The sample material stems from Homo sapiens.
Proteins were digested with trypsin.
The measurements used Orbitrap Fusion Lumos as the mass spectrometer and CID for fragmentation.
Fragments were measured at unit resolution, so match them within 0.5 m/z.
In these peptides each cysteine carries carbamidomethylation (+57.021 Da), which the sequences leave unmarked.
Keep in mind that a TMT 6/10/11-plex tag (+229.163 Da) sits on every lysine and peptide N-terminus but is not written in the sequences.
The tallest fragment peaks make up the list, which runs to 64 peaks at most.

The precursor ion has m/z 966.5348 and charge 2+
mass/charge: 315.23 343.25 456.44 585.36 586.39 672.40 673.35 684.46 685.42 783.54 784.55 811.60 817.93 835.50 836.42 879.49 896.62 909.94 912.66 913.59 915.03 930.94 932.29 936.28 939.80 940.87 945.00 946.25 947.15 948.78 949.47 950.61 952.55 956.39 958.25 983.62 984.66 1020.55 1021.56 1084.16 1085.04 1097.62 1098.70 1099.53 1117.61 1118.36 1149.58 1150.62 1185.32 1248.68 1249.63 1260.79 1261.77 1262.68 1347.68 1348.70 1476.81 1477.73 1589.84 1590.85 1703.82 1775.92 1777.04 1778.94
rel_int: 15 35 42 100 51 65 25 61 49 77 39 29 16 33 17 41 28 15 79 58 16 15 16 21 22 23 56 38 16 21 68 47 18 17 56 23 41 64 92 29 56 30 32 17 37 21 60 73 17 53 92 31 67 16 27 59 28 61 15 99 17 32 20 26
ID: IIEVVEANYPETLGR
Chance of being right: 0.99
Chemical formula: C84[13C]4H143N20[15N]O27 | Calculated mass: 1931.0567 Da | Precursor error: -0.8 ppm | Explained intensity: 45% | Backbone bonds with an ion: 9 of 14 | Protein: SEC14-like protein 1 (SEC14L1, Q92503)
Fragment matches: b3 at 585.36 | b6 at 912.66 | b5 at 783.54 | y8 at 949.47 | y6 at 672.40 | y9 at 1020.55 | b4 at 684.46 | y10 at 1149.58 | b6 M+1 at 913.59 | y11 at 1248.68 | b3 M+1 at 586.39 | y8 M+1 at 950.61 | b2 at 456.44 | b5 M+1 at 784.55 | b1 at 343.25 | y7 at 835.50 | b9 at 1260.79 | b8 at 1097.62 | y13 at 1476.81 | y12 at 1347.68 | y6 M+1 at 673.35 | b7 at 983.62 | y7 M+1 at 836.42 | a1 at 315.23 | y14 at 1589.84